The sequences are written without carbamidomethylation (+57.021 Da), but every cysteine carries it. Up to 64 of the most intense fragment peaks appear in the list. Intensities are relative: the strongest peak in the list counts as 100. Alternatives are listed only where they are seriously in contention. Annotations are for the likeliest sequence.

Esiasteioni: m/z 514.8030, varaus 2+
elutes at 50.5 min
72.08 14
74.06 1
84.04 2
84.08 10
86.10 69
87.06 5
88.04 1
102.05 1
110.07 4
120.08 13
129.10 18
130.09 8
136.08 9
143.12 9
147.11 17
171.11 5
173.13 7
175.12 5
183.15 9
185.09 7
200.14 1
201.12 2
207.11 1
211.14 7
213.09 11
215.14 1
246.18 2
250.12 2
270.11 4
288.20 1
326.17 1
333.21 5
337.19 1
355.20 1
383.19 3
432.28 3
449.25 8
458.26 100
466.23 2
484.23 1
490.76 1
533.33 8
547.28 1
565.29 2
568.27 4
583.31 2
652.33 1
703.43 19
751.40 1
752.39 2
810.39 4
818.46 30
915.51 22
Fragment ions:
147.11: y(1)
246.18: y(2)
333.21: y(3)
432.28: y(4)
533.33: y(5)
703.43: y(7)
818.46: y(8)
915.51: y(9)
458.26: y(9)++
211.14: b(2)
326.17: b(3)
383.19: b(4)
129.10: y(1)-H2O
130.09: y(1)-NH3
449.25: y(9)-H2O++
183.15: a(2)
355.20: a(4)
143.12: int. GL-CO
171.11: int. GL
173.13: int. TV-CO
185.09: int. PD-CO
201.12: int. TV
213.09: int. PD
215.14: int. LT
270.11: int. PDG
583.31: int. PDGLTV
72.08: immonium V
74.06: immonium T
84.08: immonium K-NH3
86.10: immonium L/I
88.04: immonium D
Potential peptides:
1. IPDGLTVSVK (prob. 99%)
Elemental formula: C46H81N11O15
Theoretical neutral mass: 1027.5914 Da
Explained intensity: 86%
Backbone bonds with an ion: 9 of 9
From protein: Large ribosomal subunit protein uL6 (A0A7M7TBN8)
Taxon: Nasonia vitripennis
Order taken from the database: none

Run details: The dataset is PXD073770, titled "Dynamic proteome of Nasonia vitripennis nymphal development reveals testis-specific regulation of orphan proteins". Species of origin: Nasonia vitripennis. Digestion: trypsin. Analysis was carried out on Q Exactive HF.